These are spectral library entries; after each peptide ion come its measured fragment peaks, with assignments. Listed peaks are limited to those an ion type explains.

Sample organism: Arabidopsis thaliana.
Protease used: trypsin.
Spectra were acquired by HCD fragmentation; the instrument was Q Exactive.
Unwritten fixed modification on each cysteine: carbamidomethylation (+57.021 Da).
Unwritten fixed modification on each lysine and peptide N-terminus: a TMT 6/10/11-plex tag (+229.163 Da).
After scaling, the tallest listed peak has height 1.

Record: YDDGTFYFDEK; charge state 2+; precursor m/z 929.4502
120.080/0.029 Imm-F; 136.075/0.035 Imm-Y; 230.170/1.000 intact tag;
365.238/0.131 a1; 376.275/0.404 y1; 393.233/0.197 b1;
487.308/0.074 y2-H2O; 505.318/0.873 y2; 508.260/0.434 b2;
620.345/0.235 y3; 623.287/0.916 b3; 680.307/0.116 b4;
753.363/0.101 a5; 763.344/0.043 b5-H2O; 767.414/0.238 y4;
781.355/0.229 b5; 910.417/0.052 b6-H2O; 920.438/0.173 prec-H2O^2+;
1063.495/0.080 a7; 1077.544/0.151 y6; 1091.485/0.235 b7;
1210.556/0.037 a8; 1235.614/0.421 y8; 1238.553/0.117 b8;
1350.633/0.127 y9; 1353.583/0.367 b9; 1448.651/0.032 y10-NH3;
1465.659/0.097 y10
Confidence: very strong

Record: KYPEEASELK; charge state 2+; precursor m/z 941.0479
230.170/0.874 intact tag; 376.275/0.512 y1; 489.360/0.373 y2;
553.324/0.031 b5^2+; 559.432/0.203 a1; 587.428/1.000 b1;
588.832/0.023 b6^2+; 618.404/0.105 y3; 632.351/0.030 b7^2+;
696.872/0.123 b8^2+; 705.434/0.169 y4; 722.498/0.276 a2;
750.492/0.591 b2; 753.419/0.043 b9^2+; 753.914/0.044 b9^2+ iso1;
776.472/0.229 y5; 887.516/0.024 y6-H2O; 905.515/0.141 y6;
932.048/0.248 prec-H2O^2+; 948.593/0.029 a4; 976.596/0.119 b4;
1034.553/0.046 y7; 1105.628/0.163 b5; 1131.610/0.529 y8;
1176.661/0.072 b6; 1263.684/0.036 b7; 1294.676/0.189 y9
Confidence: very strong